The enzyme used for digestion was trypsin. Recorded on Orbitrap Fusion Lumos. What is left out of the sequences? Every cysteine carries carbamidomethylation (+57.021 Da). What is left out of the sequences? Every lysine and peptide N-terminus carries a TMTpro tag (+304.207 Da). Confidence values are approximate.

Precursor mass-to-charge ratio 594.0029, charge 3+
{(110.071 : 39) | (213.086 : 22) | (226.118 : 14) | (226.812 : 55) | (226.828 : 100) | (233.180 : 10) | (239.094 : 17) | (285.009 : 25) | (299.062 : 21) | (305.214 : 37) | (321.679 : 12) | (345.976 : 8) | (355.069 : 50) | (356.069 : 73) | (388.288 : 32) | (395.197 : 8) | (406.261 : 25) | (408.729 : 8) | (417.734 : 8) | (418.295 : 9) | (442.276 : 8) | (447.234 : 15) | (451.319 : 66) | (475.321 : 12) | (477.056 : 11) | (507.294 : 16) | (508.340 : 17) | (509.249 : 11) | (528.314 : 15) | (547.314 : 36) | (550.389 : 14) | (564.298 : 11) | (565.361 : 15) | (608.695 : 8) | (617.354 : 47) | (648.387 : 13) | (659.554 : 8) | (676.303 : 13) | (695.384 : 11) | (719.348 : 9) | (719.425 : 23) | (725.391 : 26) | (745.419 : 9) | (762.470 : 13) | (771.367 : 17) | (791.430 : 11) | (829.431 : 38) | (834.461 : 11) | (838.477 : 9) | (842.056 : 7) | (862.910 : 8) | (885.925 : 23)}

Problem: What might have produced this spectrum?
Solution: TPNPDILCNK
Confidence: 99%
Other candidates: none close

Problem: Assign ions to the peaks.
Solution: {"305.214": "intact tag", "406.261": "b1", "451.319": "y1", "475.321": "a2", "565.361": "y2", "617.354": "b3", "725.391": "y3", "829.431": "b5", "838.477": "y4"}